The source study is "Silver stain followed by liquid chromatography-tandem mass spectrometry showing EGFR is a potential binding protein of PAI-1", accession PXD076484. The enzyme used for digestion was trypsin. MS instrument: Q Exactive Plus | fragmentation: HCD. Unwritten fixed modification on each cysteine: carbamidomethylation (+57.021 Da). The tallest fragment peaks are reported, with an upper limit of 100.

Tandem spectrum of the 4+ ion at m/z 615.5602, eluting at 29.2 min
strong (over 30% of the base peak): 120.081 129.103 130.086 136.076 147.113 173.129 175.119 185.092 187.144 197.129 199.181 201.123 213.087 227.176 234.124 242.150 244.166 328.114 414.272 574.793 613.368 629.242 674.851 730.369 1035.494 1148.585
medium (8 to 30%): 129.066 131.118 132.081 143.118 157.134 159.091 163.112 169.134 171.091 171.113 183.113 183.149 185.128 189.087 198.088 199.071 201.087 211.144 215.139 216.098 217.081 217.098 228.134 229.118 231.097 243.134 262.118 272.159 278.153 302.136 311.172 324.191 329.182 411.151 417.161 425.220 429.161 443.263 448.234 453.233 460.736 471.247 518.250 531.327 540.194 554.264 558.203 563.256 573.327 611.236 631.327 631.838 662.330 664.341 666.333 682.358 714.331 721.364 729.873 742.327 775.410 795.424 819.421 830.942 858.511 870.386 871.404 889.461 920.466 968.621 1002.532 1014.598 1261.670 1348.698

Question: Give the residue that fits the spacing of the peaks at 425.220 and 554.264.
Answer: The two peaks differ by 129.044; this matches glutamate (E), residue mass 129.043.

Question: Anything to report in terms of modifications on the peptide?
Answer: The answer is no.

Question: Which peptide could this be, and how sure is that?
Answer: GALPDDTEALQSLIDTHKEFMK
Reliability: almost certain
Runners-up: none in contention

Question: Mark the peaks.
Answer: 120.081 is immonium F; 129.066 is b2; 129.103 is y1-18; 130.086 is y1-17; 147.113 is y1; 242.150 is b3; 278.153 is y2; 302.136 is int. TEA; 311.172 is int. LQS-18; 328.114 is int. PDD; 329.182 is int. LQS; 417.161 is int. DTEA; 425.220 is y3; 429.161 is int. PDDT; 460.736 is y7(2+); 518.250 is y8(2+); 554.264 is y4; 558.203 is int. PDDTE; 574.793 is y9(2+); 629.242 is int. PDDTEA; 666.333 is y11-17(2+); 674.851 is y11(2+); 682.358 is y5; 729.873 is y12-18(2+); 730.369 is y12-17(2+); 795.424 is y13(2+); 819.421 is y6; 830.942 is y14(2+); 870.386 is b9; 920.466 is y7; 1035.494 is y8; 1148.585 is y9; 1261.670 is y10; 1348.698 is y11
Another precursor seems to contribute: TLGVDLVALATR (2+, m/z 614.87): 175.119 is y1; 215.139 is b2; 272.159 is b3; 531.327 is y5; 858.511 is y8; 1014.598 is y10